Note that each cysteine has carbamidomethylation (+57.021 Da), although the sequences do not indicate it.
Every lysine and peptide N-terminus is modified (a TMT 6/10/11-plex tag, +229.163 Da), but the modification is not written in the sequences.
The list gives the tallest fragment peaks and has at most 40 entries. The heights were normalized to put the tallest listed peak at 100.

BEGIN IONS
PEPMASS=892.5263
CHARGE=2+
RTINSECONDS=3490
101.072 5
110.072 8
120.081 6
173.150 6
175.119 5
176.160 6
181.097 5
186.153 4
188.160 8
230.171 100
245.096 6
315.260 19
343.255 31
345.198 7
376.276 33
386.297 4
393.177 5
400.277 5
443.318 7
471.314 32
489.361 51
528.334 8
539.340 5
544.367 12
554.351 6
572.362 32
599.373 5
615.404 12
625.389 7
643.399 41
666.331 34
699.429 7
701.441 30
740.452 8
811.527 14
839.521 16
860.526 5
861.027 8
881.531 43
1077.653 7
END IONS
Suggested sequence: LQTAPVPM(+15.99)PDLK, 0.99
Modified residues: oxidation on M8
Chemical formula: C75[13C]8H140N16[15N]2O22S
Calculated monoisotopic mass: 1783.0319 Da
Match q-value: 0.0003
From protein: Microtubule-associated protein tau (Mapt, P10637)
Species: Mus musculus
Observed mass: 1783.038 Da
Order not shown by the fragments: P7-M8, P9-D10
Ion assignments:
imm(Q) 101.072
tag ion 230.171
internal PM(+15.99) 245.096
a1 315.260
b1 343.255
y1 376.276
a2 443.318
b2 471.314
y2 489.361
a3 544.367
b3-H2O 554.351
b3 572.362
a4 615.404
b4-H2O 625.389
b4 643.399
y4 701.441
b5 740.452
a6 811.527
b6 839.521
precursor-CH4SO++ 860.526
precursor-CH4SO++ 13C 861.027
y6-CH4SO 881.531
y8-CH4SO 1077.653

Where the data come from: The sample comes from Mus musculus. Sample details: material: skeletal muscle. Proteolysis was carried out with trypsin. Instrument = Q Exactive HF.